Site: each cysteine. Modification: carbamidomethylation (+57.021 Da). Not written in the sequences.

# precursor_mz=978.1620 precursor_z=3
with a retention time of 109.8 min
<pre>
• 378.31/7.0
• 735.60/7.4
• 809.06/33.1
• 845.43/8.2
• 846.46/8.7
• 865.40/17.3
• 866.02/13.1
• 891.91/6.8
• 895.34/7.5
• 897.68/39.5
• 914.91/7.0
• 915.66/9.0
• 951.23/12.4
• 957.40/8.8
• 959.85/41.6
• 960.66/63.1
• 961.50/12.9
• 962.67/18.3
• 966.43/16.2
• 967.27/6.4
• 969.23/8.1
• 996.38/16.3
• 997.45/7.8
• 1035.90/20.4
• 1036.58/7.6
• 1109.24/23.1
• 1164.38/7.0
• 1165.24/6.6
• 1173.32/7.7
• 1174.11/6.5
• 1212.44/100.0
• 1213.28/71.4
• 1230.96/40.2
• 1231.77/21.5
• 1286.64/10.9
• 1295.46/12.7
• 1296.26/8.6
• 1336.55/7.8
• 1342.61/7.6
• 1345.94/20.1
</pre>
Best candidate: ELTEDQM[Oxidation]LGAVLFAHDEFQVVINAVK (0.90)
Calculated mass: 2931.4688 Da | Error: -1.6 ppm | Bonds covered: 10 of 25 | Measured neutral mass: 2931.464 Da | Order not shown by the fragments: E1-L2, L8-A10, A14-K26
Peak labels: y13(2+) (735.60); y14(2+) (809.06); b7-H2O (845.43); b7-NH3 (846.46); y15(2+) (865.40); y24(3+) (897.68); y16(2+) (914.91); y19(2+) (1035.90); y20(2+) (1109.24); y21(2+) (1173.32); y22(2+) (1230.96); y23-NH3(2+) or y23-H2O(2+) (1286.64); y23(2+) (1295.46); y24(2+) (1345.94)

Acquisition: Digestion enzyme: trypsin. Fragmentation by CID; spectra measured on LTQ Orbitrap Velos. Fragment m/z values are accurate only to about 0.5.